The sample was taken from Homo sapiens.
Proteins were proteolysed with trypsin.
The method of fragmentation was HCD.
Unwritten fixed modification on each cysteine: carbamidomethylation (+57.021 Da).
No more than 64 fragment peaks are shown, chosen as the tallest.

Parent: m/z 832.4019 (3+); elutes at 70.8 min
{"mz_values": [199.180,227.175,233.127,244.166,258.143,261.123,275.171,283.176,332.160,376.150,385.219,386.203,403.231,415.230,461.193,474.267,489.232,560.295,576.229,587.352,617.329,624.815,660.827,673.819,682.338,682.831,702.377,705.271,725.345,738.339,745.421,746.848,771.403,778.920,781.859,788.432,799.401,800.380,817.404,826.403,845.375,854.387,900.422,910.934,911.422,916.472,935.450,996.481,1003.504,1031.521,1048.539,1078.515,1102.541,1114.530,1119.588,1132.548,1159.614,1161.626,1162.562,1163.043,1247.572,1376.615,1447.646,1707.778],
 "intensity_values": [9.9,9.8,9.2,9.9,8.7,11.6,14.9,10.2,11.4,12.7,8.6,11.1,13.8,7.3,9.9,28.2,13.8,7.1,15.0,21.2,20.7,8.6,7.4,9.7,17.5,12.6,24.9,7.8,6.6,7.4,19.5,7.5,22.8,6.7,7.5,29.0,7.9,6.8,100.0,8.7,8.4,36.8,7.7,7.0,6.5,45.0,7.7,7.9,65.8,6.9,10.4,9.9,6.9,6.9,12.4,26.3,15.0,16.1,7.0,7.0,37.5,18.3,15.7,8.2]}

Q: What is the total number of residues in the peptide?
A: 21 residues in total.

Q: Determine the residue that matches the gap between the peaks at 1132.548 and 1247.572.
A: The difference is 115.024, which corresponds to aspartate (D), residue mass 115.027.

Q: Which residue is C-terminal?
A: Lysine, written K.

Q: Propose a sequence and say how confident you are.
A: (carb)-KKPDYLPYAEDESVDDLAQQK 99%

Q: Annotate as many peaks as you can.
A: y2 275.171, y3 403.231, y4 474.267, y5 587.352, y6 702.377, y7 817.404, y8 916.472, y9 1003.504, y10 1132.548, y11 1247.572, y12 1376.615, y13 1447.646, y15 1707.778, y15^2 854.387, y16^2 910.934, b6 788.432, b8 1048.539, b9 1119.588, b9^2 560.295, b10^2 624.815, b12^2 746.848, y2-17 258.143, y3-18 385.219, y3-17 386.203, y7-18 799.401, y7-17 800.380, y10-18 1114.530, y15-18^2 845.375, b2-17 283.176, b6-17 771.403, b8-17 1031.521, b11-17^2 673.819, b12-17^2 738.339, b13-17^2 781.859, p-18^3 826.403, int(PY-28) 233.127, int(PY) 261.123, int(PYA) 332.160, int(PDY) 376.150, int(PDYL) 489.232, int(PYAED) 576.229, int(PYAEDE) 705.271

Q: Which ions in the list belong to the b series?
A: b6, b8, b9, b10 and b12.